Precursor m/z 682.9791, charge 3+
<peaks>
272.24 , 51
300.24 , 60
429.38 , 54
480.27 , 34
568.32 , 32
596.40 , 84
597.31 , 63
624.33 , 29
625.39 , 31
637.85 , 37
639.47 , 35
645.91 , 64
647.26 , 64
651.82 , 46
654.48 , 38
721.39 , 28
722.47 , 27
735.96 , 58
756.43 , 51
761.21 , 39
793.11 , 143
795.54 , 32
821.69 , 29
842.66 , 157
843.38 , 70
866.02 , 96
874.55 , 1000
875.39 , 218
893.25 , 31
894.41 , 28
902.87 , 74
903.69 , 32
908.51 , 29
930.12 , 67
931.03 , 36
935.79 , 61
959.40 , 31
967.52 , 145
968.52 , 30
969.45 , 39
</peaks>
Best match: LE(+57.02)YNYNSHNVYIM(+15.99)ADK (0.80); (+57.02)-LEYNYNSHNVYIM(+15.99)ADK (0.05)
These differ only in where the modification sits.
Protein match: Green fluorescent protein (GFP, P42212)
Protein positions: 141-156
Protein's organism: Aequorea victoria
Annotated peaks under the best match: {"a_2": 272.24, "b_2": 300.24, "y_4": 480.27, "y_11^2+": 654.48, "y_12^2+": 735.96, "y_6": 756.43, "y_13^2+": 793.11, "y_14^2+": 874.55, "y_15^2+": 967.52, "y_8": 969.45}

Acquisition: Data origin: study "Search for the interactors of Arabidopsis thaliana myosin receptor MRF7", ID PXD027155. Organism: Arabidopsis thaliana. The sample: strain: Col-0; material: whole seedlings; genotype: overexpression of GFP-ΔMRF7 (lacking DUF593); treatment: GFP-Trap pull-down; time: 2 weeks; medium: half-strength MS agar; extract: GFP-Trap co-immunoprecipitate, in-gel trypsin digest. Digestion: trypsin. Acquisition details: instrument LTQ Orbitrap Velos, fragmentation CID. Fragments were measured at unit resolution, so match them within 0.5 m/z.